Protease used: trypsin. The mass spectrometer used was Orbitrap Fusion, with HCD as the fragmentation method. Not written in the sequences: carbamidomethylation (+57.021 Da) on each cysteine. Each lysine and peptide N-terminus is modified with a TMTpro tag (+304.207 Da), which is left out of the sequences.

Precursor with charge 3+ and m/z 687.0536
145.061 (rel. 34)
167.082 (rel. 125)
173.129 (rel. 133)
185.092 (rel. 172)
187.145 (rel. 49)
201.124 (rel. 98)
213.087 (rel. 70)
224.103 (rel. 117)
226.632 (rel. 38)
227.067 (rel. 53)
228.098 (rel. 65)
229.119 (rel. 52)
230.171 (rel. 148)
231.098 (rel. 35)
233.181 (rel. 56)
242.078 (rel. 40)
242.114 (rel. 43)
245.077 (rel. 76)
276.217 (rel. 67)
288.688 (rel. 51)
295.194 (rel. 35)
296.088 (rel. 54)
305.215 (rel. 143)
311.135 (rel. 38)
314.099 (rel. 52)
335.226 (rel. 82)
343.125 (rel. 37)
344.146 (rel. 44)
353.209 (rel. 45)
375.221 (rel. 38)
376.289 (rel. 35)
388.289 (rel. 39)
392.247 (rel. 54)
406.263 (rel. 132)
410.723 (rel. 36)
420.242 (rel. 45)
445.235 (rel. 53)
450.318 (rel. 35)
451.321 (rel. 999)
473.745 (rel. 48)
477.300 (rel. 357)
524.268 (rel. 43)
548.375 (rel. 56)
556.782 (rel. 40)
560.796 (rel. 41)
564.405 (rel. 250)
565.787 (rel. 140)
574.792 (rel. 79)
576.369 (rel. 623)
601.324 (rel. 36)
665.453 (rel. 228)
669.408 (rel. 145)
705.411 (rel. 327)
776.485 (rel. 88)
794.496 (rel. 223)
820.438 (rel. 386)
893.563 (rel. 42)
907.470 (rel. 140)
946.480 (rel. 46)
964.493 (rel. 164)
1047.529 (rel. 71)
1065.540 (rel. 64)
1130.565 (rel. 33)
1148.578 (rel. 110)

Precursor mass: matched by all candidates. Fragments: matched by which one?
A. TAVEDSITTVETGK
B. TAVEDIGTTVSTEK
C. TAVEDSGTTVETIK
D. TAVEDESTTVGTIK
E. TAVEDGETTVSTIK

Option: C; peptide: TAVEDSGTTVETIK. Matched b and y ions by option: 7 for A, 6 for B, 13 for C, 8 for D and 8 for E.

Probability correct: 0.99
Fragment annotation: 451.321 y1, 576.369 b3, 820.438 b5, 477.300 b2, 705.411 b4, 564.405 y2, 665.453 y3, 794.496 y4, 964.493 b7, 305.215 cleaved tag, 907.470 b6, 173.129 int. TV-28, 406.263 b1, 1148.578 b9-18, 201.124 int. TV, 776.485 y4-18, 245.077 int. ED, 1047.529 b8-18, 213.087 int. ET-18, 1065.540 b8, 548.375 a3, 227.067 int. ED-18, 229.119 int. VE, 946.480 b7-18, 344.146 int. VED, 893.563 y5, 231.098 int. ET, 145.061 int. SG